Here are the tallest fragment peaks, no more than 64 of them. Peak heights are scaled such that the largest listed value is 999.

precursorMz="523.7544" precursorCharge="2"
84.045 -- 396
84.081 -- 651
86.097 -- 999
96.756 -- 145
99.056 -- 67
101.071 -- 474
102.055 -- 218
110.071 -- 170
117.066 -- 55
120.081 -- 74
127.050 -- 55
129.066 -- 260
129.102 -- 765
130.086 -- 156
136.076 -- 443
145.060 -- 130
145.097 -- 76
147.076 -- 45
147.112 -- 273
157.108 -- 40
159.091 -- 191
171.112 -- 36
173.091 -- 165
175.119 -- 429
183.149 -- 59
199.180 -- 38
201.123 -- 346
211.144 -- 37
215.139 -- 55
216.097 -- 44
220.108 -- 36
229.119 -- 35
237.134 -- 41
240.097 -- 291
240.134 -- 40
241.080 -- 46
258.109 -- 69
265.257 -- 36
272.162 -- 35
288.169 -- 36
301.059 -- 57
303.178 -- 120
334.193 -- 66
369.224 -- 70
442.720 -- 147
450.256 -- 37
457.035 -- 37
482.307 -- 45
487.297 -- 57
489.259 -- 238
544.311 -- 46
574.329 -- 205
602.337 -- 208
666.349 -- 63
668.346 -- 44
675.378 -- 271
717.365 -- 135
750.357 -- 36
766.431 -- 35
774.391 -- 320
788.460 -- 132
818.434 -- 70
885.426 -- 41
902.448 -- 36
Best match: GSQGDIWQR
Confidence: 0.99
Alternatives: none
Modifications: none
Elemental formula: C44H67N15O15
Monoisotopic mass: 1045.4941 Da
Error: +0.1 ppm
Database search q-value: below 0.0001
Protein match: MAM domain-containing protein (TRIADDRAFT_59475, B3S5U1)
Protein positions: 3074-3082
Neutral mass: 1045.494 Da
Peak identities:
84.045 → immonium Q-NH3
86.097 → immonium L/I
101.071 → immonium Q
117.066 → a2
127.050 → b2-H2O
145.060 → b2
157.108 → y1-H2O
159.091 → immonium W
175.119 → y1
303.178 → y2
442.720 → y7-H2O(2+)
489.259 → y3
602.337 → y4
717.365 → y5
774.391 → y6
885.426 → y7-NH3
902.448 → y7

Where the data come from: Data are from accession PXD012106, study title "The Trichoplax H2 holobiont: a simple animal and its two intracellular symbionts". The sample was prepared from Trichoplax sp. H2. Experimental condition: material: whole animals. Protease: trypsin. How were the spectra acquired? On Q Exactive, using HCD.